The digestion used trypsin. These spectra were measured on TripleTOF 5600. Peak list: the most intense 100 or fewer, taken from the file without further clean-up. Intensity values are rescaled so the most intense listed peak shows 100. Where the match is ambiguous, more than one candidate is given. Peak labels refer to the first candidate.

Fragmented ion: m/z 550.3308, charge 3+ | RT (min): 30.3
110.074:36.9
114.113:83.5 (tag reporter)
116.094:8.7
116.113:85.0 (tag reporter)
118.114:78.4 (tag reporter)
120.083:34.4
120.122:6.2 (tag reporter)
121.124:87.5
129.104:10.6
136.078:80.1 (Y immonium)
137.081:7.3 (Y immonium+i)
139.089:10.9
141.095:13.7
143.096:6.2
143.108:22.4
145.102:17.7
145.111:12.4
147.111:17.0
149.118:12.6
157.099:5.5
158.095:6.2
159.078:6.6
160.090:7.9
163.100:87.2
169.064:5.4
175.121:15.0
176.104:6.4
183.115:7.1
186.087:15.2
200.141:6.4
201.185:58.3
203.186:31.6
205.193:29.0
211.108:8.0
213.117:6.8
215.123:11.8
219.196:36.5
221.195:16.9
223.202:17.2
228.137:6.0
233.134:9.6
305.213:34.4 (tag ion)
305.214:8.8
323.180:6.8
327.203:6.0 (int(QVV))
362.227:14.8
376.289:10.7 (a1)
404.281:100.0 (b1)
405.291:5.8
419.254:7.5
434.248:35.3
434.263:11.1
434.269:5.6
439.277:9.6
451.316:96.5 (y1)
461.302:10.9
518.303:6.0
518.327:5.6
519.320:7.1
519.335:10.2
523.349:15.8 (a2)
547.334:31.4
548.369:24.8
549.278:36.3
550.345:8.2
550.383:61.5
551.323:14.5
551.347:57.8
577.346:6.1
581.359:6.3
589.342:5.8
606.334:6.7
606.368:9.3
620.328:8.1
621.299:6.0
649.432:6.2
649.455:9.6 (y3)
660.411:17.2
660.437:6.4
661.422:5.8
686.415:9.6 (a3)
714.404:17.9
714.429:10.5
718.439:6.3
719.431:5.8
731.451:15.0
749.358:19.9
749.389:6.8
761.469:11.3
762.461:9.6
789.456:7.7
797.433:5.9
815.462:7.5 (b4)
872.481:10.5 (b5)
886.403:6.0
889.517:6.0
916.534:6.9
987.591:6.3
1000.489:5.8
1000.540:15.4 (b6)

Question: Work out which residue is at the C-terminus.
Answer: K (lysine).

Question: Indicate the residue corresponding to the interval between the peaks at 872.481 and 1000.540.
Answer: The gap comes to 128.059. The residue that fits is glutamine (Q), residue mass 128.059.

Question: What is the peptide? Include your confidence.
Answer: (itraq8)-VFYTGQVVK(itraq8) - 99%